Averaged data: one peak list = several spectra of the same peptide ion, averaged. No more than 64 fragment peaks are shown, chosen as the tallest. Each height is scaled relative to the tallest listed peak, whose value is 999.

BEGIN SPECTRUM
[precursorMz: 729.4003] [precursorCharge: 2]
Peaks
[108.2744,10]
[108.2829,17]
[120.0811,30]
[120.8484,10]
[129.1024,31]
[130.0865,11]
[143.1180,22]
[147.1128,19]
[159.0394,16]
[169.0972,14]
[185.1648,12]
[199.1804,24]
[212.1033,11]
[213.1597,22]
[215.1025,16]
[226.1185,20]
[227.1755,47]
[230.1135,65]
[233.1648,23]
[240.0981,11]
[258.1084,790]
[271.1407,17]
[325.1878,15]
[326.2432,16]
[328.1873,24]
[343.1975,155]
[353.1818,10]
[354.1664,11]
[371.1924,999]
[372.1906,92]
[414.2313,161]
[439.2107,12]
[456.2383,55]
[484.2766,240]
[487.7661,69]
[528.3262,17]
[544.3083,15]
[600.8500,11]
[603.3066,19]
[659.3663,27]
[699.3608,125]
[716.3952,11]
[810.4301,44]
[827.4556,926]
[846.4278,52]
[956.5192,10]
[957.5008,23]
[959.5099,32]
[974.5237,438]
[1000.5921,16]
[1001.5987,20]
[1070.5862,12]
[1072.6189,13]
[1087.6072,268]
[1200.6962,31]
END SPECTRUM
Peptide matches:
1) [Carbamyl]-DVILFPAMRPQK: 99%
Mods: carbamylation on the N-terminus | Molecular formula: C66H108N18O17S | Monoisotopic mass: 1456.7861 Da | Matched intensity: 91% | Bond coverage: 8 of 11 | Protein match: Lysine--tRNA ligase, heat inducible (lysU, P0A8N5) | Residues: 494-505 | Taxon: Escherichia coli | Residues the ladder does not order: P6-A7, R9-Q11
Interpreted peaks: 120.0811 [imm(F)] | 129.1024 [y1-H2O+] | 130.0865 [y1-NH3+] | 147.1128 [y1+] | 159.0394 [b1+] | 169.0972 [int PA] | 185.1648 [int VI-CO] | 199.1804 [int IL-CO] | 213.1597 [int VI] | 226.1185 [int PQ] | 227.1755 [int IL] | 230.1135 [a2+] | 240.0981 [b2-H2O+] | 258.1084 [b2+] | 326.2432 [int VIL] | 343.1975 [a3+] | 353.1818 [b3-H2O+] | 371.1924 [b3+] | 372.1906 [b3+ isotope] | 414.2313 [y7++] | 456.2383 [int PAMR] | 484.2766 [b4+] | 487.7661 [y8++] | 528.3262 [y4+] | 544.3083 [y9++] | 600.8500 [y10++] | 659.3663 [y5+] | 810.4301 [y7-NH3+] | 827.4556 [y7+] | 957.5008 [y8-NH3+] | 974.5237 [y8+] | 1070.5862 [y9-NH3+] | 1087.6072 [y9+] | 1200.6962 [y10+]

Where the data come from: The sample is from Escherichia coli. The method of fragmentation was HCD.